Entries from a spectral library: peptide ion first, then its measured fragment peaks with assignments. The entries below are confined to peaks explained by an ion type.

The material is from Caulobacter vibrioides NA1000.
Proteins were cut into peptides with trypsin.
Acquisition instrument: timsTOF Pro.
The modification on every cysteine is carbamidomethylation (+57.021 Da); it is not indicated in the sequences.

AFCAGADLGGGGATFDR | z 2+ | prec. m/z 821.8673
<pre>
(232.075, 4) int. CA
(290.144, 7) y(2)
(379.145, 44) b(3)
(437.211, 16) y(3)
(450.177, 12) b(4)
(507.199, 17) b(5)
(521.231, 4) y(4)-NH3
(538.259, 19) y(4)
(550.242, 15) a(6)
(578.237, 25) b(6)
(609.304, 7) y(5)
(648.298, 4) y(6)-H2O
(666.320, 19) y(6)
(675.250, 8) b(7)-H2O
(693.268, 33) b(7)
(704.303, 9) y(15)-NH3²⁺
(723.344, 7) y(7)
(780.366, 15) y(8)
(806.349, 31) b(8)
(837.385, 100) y(9)
(845.363, 5) b(9)-H2O
(863.387, 4) b(9)
(920.403, 6) b(10)
(950.469, 29) y(10)
(1065.495, 56) y(11)
(1136.534, 10) y(12)
(1193.552, 40) y(13)
(1264.598, 13) y(14)
(1424.623, 65) y(15)
(1642.728, 97) precursor
</pre>
How sure: near certain, 99%

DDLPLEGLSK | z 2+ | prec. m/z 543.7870
<pre>
(216.134, 2) y(2)-H2O
(234.147, 3) y(2)
(340.186, 2) int. PLE
(344.147, 7) b(3)
(372.215, 7) y(7)²⁺
(404.248, 3) y(4)
(428.756, 9) y(8)²⁺
(533.297, 11) y(5)
(646.377, 16) y(6)
(725.424, 7) y(7)-H2O
(743.430, 100) y(7)
(853.426, 1) b(8)
(856.509, 6) y(8)
</pre>
How sure: near certain, 99%

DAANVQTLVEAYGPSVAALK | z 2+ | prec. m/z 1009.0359
<pre>
(331.230, 18) y(3)
(344.152, 20) a(4)
(372.153, 66) b(4)
(402.271, 12) y(4)
(454.193, 62) b(5)-NH3
(685.423, 30) y(7)
(700.316, 13) b(7)
(742.444, 100) y(8)
(795.393, 14) b(8)-H2O
(813.401, 19) b(8)
(894.468, 9) b(9)-H2O
(905.493, 27) y(9)
(912.491, 14) b(9)
(976.535, 67) y(10)
(1041.510, 11) b(10)
(1105.603, 42) y(11)
(1204.653, 42) y(12)
</pre>
How sure: near certain, 99%

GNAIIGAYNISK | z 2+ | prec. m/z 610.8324
<pre>
(215.114, 4) a(3)
(216.137, 3) y(2)-H2O
(243.110, 19) b(3)
(328.199, 5) a(4)
(329.222, 4) y(3)-H2O
(339.162, 10) b(4)-NH3
(347.227, 3) y(3)
(356.190, 26) b(4)
(368.193, 2) y(7)-NH3²⁺
(391.199, 2) int. YNI
(441.280, 7) a(5)
(461.275, 5) y(4)
(469.276, 12) b(5)
(624.335, 9) y(5)
(695.375, 3) y(6)
(752.395, 100) y(7)
(865.477, 68) y(8)
(978.563, 18) y(9)
(1049.589, 3) y(10)
(1050.594, 3) y(10)+i
</pre>
How sure: near certain, 99%